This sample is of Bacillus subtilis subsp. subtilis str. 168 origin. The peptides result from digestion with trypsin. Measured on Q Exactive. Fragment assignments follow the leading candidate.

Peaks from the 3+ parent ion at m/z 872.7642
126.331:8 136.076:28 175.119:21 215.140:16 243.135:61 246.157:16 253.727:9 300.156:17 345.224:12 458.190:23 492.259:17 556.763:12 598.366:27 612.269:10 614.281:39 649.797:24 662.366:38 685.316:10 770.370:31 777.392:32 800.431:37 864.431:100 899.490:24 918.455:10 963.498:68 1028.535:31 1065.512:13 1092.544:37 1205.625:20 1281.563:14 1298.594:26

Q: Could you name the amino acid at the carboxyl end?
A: Arginine, i.e. R.

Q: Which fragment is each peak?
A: y1 at 175.119, a2 at 215.140, b2 at 243.135, y2 at 246.157, int(IDA) at 300.156, y3 at 345.224, int(DNID) at 458.190, y4 at 492.259, y6-CH4SO at 598.366, b5 at 614.281, y6 at 662.366, b7 at 770.370, y7 at 777.392, y15-H2O++ at 800.431, y8 at 864.431, y9 at 963.498, y10-CH4SO at 1028.535, y10 at 1092.544, y11 at 1205.625, b12-NH3 at 1281.563, b12 at 1298.594

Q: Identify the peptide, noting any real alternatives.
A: IENQEGVDNIDAILEVSDGLM[+15.9949]VAR (99%)

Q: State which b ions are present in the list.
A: b2, b5, b7 and b12.